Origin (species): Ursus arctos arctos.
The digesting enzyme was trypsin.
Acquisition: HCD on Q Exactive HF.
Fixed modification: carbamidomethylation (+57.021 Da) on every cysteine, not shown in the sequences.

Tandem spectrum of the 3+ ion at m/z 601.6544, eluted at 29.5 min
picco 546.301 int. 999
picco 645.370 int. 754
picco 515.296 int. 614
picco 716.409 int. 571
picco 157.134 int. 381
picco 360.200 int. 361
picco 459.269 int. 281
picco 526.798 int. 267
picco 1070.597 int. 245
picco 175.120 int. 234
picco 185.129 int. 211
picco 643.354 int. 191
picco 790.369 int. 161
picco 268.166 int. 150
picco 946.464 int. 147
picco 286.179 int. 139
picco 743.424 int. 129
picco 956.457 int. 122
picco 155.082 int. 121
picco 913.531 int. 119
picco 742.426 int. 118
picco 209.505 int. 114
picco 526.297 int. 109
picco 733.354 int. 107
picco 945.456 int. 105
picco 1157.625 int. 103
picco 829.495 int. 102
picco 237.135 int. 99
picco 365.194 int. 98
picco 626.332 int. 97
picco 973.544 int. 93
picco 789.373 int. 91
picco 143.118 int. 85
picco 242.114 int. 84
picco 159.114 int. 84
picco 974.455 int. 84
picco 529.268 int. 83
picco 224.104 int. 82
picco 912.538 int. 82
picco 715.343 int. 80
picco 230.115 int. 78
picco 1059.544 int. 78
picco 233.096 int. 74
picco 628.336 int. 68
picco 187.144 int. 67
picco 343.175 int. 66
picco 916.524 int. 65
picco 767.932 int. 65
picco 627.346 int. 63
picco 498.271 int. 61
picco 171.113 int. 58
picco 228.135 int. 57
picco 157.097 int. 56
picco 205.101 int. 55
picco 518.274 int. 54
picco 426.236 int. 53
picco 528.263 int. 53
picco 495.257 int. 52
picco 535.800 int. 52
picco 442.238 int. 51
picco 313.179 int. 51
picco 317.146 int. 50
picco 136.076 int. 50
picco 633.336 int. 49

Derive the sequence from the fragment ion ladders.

The precursor appears at m/z 601.6544 with charge 3+; its neutral mass is 1801.941 Da.

Reading from the C-terminal end, the y series starts at water plus a proton (19.018):
y1 175.120: +156.102 = R
y3 360.200: +185.080 = a gap that could be A + N, or G + Q
y4 459.269: +99.069 = V
y5 546.301: +87.032 = S
y6 645.370: +99.069 = V
y7 716.409: +71.039 = A
y8 829.495: +113.086 = L/I
y9 916.524: +87.029 = S
y10 973.544: +57.020 = G
y11 1070.597: +97.053 = P
y12 1157.625: +87.028 = S
From the final y ion to the full peptide (MH+): 645.32 = an unassigned stretch

In the b series, reading runs from the N-terminus and begins at a proton (1.007):
b2 185.129: +184.122 = a gap that could be A + L/I
b3 286.179: +101.050 = T
b? 733.354: +447.175 = an unassigned stretch
b? 974.455: +241.101 = an unassigned stretch

Between the cleavages of b 286.179 and y 1157.625, by the precursor mass: 360.15 = an unassigned stretch

So far the sequence reads (184.122 Da)T(360.15 Da)SPGSLAVSV(185.080 Da)R, with masses in place of the unread parts. Mass does not tell L from I, so L stands for either.

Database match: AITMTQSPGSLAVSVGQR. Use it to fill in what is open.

AI accounts for the 184.122 gap (calc. 184.121).
MTQ accounts for the 360.15 gap (calc. 360.147).
GQ accounts for the 185.080 gap (calc. 185.080).
Its calculated mass is 1801.936 Da, and the precursor gives 1801.941.

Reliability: 99%
Identified fragments:
175.120	y1 +R
360.200	y3 +GQ
459.269	y4 +V
546.301	y5 +S
645.370	y6 +V
716.409	y7 +A
829.495	y8 +L
916.524	y9 +S
973.544	y10 +G
1070.597	y11 +P
535.800	y11^2
1157.625	y12 +S
643.354	y13^2 +Q
185.129	b2 +AI
286.179	b3 +T
733.354	b7
974.455	b10 +PGS
343.175	y3-NH3
442.238	y4-NH3
529.268	y5-NH3
628.336	y6-NH3
526.798	y11-H2O^2
268.166	b3-H2O
715.343	b7-H2O
956.457	b10-H2O
157.134	a2
946.464	a10
143.118	internal-AV-CO
155.082	internal-PG
157.097	internal-VG
171.113	internal-AV
205.101	internal-TM-CO
224.104	internal-SPG-H2O
230.115	internal-TQ
233.096	internal-TM
242.114	internal-SPG
317.146	internal-TQS
426.236	internal-PGSLA